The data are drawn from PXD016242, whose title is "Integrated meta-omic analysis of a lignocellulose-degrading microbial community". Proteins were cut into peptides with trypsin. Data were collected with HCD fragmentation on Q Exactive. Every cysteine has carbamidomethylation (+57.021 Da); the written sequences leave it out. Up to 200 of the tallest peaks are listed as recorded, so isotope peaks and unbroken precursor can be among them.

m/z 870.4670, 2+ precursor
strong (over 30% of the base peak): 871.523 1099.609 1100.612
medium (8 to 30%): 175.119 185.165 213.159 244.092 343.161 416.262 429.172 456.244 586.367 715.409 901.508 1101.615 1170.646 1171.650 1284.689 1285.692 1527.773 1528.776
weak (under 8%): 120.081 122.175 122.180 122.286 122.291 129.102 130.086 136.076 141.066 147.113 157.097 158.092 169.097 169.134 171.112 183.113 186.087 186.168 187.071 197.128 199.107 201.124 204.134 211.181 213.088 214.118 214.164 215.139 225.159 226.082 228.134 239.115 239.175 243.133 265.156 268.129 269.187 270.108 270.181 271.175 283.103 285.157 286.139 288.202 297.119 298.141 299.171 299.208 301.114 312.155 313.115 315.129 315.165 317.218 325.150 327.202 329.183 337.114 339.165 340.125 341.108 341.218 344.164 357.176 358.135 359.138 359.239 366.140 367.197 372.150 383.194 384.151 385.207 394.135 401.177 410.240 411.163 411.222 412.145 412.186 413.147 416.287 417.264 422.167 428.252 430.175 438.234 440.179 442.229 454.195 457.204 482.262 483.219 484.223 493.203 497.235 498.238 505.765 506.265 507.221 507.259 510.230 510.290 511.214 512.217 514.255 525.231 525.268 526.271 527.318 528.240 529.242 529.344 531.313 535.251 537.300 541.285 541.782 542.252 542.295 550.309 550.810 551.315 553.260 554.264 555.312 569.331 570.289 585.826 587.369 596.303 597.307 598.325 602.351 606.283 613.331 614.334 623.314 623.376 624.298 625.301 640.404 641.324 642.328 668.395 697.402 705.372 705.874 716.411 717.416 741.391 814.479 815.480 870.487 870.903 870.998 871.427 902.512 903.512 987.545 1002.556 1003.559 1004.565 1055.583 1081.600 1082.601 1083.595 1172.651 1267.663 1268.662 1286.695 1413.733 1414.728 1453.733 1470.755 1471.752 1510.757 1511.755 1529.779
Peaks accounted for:
1099.61: y11
1100.61: y11 iso1
185.17: a2
1101.62: y11 iso2
1528.78: y16 iso1
586.37: y6
1170.65: y12
416.26: y4
1284.69: y13
1285.69: y13 iso1
715.41: y7
1527.77: y16
1171.65: y12 iso1
244.09: int. EN
213.16: b2
901.51: y9
456.24: b5
175.12: y1
343.16: int. VGGE
641.32: b7
1529.78: y16 iso2
587.37: y6 iso1
358.14: int. GGEN
1002.56: y10
716.41: y7 iso1
814.48: y8
902.51: y9 iso1
438.23: b5-H2O
550.31: y11++
550.81: y11++ iso1
1003.56: y10 iso1
553.26: b6-NH3
1082.60: y11-H2O iso1
187.07: int. GE
301.11: int. GEN
1172.65: y12 iso2
186.09: int. NA
642.33: b7 iso1
1081.60: y11-H2O
1286.70: y13 iso2
129.10: int. VG-CO
270.18: b3
299.17: int. GIGA
286.14: int. PTS
815.48: y8 iso1
624.30: b7-NH3
428.25: a5
357.18: int. APTS
186.17: a2 iso1
417.26: y4 iso1
288.20: y2
1413.73: y14
613.33: a7
385.21: int. PTSV
171.11: int. GI
372.15: int. GENA
1414.73: y14 iso1
529.34: y5
570.29: b6
327.20: b4
226.08: int. EN-H2O
1471.75: y15 iso1
199.11: int. PT
158.09: y1-NH3
214.12: int. VGG
1510.76: y16-NH3
554.26: b6-NH3 iso1
228.13: int. GIG
623.31: b7-H2O
1470.76: y15
551.32: y11++ iso2
315.13: int. ENA
283.10: int. GEN-H2O
271.18: y2-NH3
585.83: y12++
359.24: y3
297.12: int. ENA-H2O
1267.66: y13-NH3
542.30: a6
268.13: int. PTS-H2O
1511.76: y16-NH3 iso1
169.10: int. AP
1083.60: y11-H2O iso2
1268.66: y13-NH3 iso1
903.51: y9 iso2
157.10: int. VG
359.14: int. GGEN iso1
299.21: a4
717.42: y7 iso2
344.16: int. VGGE iso1
1453.73: y15-NH3
214.16: b2 iso1
614.33: a7 iso1
625.30: b7-NH3 iso1
1004.57: y10 iso2
697.40: y7-H2O
First choice: IVGGENAPTSVEGIGALR (confidence 0.99)
Elemental formula: C74H126N22O26; Mass error: -1.1 ppm; Matched intensity: 70%; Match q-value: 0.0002